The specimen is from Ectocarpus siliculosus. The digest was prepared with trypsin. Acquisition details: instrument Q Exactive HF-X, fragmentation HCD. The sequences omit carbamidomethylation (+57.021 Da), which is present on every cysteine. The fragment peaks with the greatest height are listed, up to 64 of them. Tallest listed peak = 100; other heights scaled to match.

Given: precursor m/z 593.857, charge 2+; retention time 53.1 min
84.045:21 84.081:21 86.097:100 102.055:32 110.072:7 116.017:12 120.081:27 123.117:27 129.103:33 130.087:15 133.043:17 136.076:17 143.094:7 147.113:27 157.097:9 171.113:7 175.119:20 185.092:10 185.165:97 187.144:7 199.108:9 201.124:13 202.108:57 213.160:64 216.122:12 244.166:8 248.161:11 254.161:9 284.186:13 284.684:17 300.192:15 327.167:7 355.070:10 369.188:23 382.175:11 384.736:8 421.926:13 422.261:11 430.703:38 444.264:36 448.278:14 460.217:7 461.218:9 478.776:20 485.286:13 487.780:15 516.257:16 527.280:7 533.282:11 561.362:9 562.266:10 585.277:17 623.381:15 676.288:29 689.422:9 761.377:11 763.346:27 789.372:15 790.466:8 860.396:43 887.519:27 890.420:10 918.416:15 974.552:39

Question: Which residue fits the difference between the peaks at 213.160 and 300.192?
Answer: The two peaks differ by 87.032; this matches serine (S), residue mass 87.032.

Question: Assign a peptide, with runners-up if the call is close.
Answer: VLSPTQISITK
Match confidence: confident, 99%

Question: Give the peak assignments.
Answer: 84.045 (Imm-Q-NH3); 84.081 (Imm-K-NH3); 86.097 (Imm-L/I); 129.103 (y1-H2O+); 130.087 (y1-NH3+); 147.113 (y1+); 185.165 (a2+); 213.160 (b2+); 248.161 (y2+); 300.192 (b3+); 327.167 (internal-PTQ); 444.264 (y8++); 448.278 (y4+); 478.776 (y9-H2O++); 487.780 (y9++); 527.280 (internal-PTQIS); 561.362 (y5+); 689.422 (y6+); 790.466 (y7+); 887.519 (y8+); 974.552 (y9+)

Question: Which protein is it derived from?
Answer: Peptidase S1 and S6, chymotrypsin/Hap (Esi_0158_0056, D8LG95), residues 159 to 169; it is shared, with other genes numbering 1.

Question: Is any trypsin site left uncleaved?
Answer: Missed sites: 0.